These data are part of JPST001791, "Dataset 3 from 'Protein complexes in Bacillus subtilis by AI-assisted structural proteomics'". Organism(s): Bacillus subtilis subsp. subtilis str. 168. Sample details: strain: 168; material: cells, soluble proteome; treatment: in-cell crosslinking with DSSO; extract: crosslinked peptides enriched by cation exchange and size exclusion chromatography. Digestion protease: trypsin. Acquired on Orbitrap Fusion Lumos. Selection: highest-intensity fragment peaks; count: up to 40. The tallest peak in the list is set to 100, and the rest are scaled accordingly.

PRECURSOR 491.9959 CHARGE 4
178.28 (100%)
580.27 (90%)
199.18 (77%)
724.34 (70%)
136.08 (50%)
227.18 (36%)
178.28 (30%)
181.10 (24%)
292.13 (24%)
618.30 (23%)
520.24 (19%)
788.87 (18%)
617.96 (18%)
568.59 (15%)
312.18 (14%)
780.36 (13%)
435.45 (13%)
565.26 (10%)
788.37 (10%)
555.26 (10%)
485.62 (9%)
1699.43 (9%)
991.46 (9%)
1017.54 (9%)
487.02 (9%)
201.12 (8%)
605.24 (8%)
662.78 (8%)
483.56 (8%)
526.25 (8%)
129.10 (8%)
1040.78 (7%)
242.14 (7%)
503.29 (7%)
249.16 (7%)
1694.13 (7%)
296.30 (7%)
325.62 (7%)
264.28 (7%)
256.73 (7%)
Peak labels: 136.08 (imm. Y); 199.18 (a2); 227.18 (b2); 292.13 (internal YQ); 312.18 (y2); 435.45 (y14^4+); 555.26 (y4); 580.27 (y14^3+); 617.96 (y15^3+); 618.30 (y15^3+ isotope); 724.34 (y12^2+); 788.37 (y13^2+); 788.87 (y13^2+ isotope); 991.46 (y8)
Ranking:
1) LLYQAFTHSSYVNEHR (probable, 90%)
Precursor error: +0.2 ppm
Explained intensity: 56%
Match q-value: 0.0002
From protein: Ribonuclease 3 (rnc, P51833)
Position in protein: 36-51
Residues whose order the peaks leave open: A5-H8, S9-V12, N13-E14, H15-R16